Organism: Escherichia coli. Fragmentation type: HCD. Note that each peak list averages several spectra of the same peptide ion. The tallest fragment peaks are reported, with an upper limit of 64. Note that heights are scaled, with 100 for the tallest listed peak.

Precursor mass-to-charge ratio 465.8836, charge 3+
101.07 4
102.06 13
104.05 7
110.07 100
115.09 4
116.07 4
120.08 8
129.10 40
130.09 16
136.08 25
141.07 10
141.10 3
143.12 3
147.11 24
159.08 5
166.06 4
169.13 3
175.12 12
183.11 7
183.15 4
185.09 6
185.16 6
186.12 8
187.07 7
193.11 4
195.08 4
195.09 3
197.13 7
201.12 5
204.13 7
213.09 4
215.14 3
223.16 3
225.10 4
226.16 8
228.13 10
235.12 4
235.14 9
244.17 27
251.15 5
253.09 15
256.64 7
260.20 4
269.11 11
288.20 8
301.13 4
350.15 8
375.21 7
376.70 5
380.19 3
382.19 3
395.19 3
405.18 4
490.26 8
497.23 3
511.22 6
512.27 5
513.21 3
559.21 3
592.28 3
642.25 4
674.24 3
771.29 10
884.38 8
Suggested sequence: PDHYEEIHMPK
Chance of being right: 0.99
Chemical formula: C62H90N16O19S
Calculated monoisotopic mass: 1394.6289 Da
Intensity explained: 68%
From protein: Cytochrome bo(3) ubiquinol oxidase subunit 1 (cyoB, P0ABI8)
Location: 577-587
Organism: Escherichia coli
Stretches of unproven order: P1-D2
Ion assignments:
m/z 110.07: immonium H
m/z 129.10: y1-H2O
m/z 244.17: y2
m/z 136.08: immonium Y
m/z 147.11: y1
m/z 130.09: y1-NH3
m/z 253.09: int(DH)
m/z 102.06: immonium E
m/z 269.11: int(HM)
m/z 771.29: b6
m/z 226.16: y2-H2O
m/z 884.38: b7
m/z 350.15: b3
m/z 375.21: y3
m/z 256.64: y4(2+)
m/z 104.05: immonium M
m/z 511.22: b8(2+)
m/z 185.09: a2
m/z 251.15: int(IH)
m/z 512.27: y4
m/z 213.09: b2
m/z 195.08: b2-H2O
m/z 301.13: int(HY)
m/z 225.10: int(DH-CO)
m/z 642.25: b5
m/z 380.19: int(EIH)
m/z 382.19: int(IHM)
m/z 223.16: int(IH-CO)
m/z 559.21: int(HYEE)
m/z 513.21: b4
m/z 592.28: y9(2+)
m/z 395.19: y9(3+)